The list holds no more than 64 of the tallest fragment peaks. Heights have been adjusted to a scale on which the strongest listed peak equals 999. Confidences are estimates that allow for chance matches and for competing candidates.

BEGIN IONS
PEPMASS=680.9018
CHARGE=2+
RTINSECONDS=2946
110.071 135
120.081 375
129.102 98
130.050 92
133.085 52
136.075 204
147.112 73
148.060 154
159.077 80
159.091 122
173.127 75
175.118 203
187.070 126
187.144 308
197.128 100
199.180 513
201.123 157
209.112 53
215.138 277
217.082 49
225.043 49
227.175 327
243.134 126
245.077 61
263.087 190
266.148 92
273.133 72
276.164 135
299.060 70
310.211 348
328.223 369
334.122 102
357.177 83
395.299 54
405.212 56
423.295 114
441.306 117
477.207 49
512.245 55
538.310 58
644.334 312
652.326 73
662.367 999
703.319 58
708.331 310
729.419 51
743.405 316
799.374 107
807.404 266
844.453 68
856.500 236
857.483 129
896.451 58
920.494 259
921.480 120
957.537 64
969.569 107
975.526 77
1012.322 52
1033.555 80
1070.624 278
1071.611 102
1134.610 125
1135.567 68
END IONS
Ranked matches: {"IITILVGM(ox)VETR": "probable"}
Modified residues: oxidation on M8; Theoretical neutral mass: 1359.7796 Da; Precursor mass error: +7.0 ppm; Backbone bonds with an ion: 8 of 11; Order taken from the database: G7-V9
Annotation:
175.12 → y1
199.18 → a2
227.18 → b2
276.16 → y2
310.21 → b3-H2O
328.22 → b3
405.21 → y3
423.30 → b4-H2O
441.31 → b4
644.33 → y6-CH4SO
708.33 → y6
743.41 → y7-CH4SO
807.40 → y7
920.49 → y8
969.57 → y9-CH4SO
1033.56 → y9
1070.62 → y10-CH4SO
1134.61 → y10

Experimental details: The enzyme used for digestion was trypsin. Instrument used: Q Exactive. Fragmentation used: HCD.